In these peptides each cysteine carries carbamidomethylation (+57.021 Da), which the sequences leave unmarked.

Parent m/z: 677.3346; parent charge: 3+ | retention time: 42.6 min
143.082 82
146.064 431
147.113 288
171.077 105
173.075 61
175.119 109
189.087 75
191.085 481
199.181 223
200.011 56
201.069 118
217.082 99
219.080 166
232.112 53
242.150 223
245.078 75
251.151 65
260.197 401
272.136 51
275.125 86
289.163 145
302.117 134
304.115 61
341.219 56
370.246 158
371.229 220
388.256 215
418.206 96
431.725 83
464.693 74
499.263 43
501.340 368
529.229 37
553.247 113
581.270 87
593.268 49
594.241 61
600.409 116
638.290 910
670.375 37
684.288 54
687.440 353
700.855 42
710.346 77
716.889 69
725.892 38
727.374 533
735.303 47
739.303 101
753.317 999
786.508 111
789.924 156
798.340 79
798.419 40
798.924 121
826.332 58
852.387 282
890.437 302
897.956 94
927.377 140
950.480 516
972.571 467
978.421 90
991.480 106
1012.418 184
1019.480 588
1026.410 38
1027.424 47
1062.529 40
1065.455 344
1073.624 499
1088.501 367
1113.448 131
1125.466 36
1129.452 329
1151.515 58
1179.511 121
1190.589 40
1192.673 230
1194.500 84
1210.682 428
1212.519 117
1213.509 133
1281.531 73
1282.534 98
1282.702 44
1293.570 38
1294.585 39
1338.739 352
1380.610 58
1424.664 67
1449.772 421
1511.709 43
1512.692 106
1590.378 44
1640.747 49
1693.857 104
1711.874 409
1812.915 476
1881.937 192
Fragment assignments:
mz,ion
1073.624,y10
191.085,a2
972.571,y9
1210.682,y11
1449.772,y14-NH3
260.197,y2
501.340,y4
687.440,y6
1338.739,y13
147.113,y1
1192.673,y11-H2O
371.229,y3-NH3
388.256,y3
1881.937,y18-NH3
219.080,b2
370.246,y3-H2O
302.117,b3-H2O
201.069,b2-H2O
600.409,y5
786.508,y7
897.956,y17-NH3++
304.115,int. STD
341.219,int. VLQ
798.419,y15++
Peptide: MSTDEQGAHTGEVSVLQLK
Confidence: near certain
Modified residues: none | Calculated monoisotopic mass: 2028.9786 Da | Mass error: +1.6 ppm | Explained intensity: 34% | Cleavages seen: 13 of 18 | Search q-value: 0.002 | Cleavage: one end was not made by the enzyme

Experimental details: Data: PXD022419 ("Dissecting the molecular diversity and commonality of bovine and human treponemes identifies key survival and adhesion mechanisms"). Sample conditions: organism: Treponema phagedenis; material: cell pellet. Protease for the digest: trypsin. Acquisition was done on Q Exactive.